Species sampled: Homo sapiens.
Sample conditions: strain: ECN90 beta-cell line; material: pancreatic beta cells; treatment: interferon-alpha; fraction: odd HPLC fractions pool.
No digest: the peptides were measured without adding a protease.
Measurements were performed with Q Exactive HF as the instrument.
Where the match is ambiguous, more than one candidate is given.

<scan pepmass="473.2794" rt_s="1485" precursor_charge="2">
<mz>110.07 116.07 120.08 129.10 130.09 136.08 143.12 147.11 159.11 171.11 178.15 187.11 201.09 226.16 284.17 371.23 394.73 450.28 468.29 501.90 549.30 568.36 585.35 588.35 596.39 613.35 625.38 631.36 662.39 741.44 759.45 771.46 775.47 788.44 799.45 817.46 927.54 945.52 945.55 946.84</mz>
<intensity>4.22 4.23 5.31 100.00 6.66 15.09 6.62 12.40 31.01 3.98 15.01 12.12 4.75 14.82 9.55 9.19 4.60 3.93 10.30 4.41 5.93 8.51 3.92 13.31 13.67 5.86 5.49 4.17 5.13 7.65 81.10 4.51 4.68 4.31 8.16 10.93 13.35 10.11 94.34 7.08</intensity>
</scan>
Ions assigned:
- 110.07: imm. H
- 129.10: y1-H2O
- 130.09: y1-NH3
- 136.08: imm. Y
- 147.11: y1
- 159.11: a2
- 187.11: b2
- 284.17: y2
- 450.28: y4-H2O
- 468.29: y4
- 549.30: b5
- 596.39: y5
- 662.39: b6
- 759.45: y6
- 771.46: a7
- 799.45: b7
- 945.55: p
Proposed sequence: SVYKAIHK
Estimated confidence: 0.99
Molecular formula: C44H72N12O11
Monoisotopic mass: 944.5444 Da
Precursor mass error: -0.1 ppm
Explained intensity: 71%
Bonds covered: 6 of 7
Protein: Serine/threonine-protein kinase 4 (STK4, Q13043)
Location: 43-50
Species: Homo sapiens
Neutral mass: 944.544 Da
Residues whose order the peaks leave open: S1-V2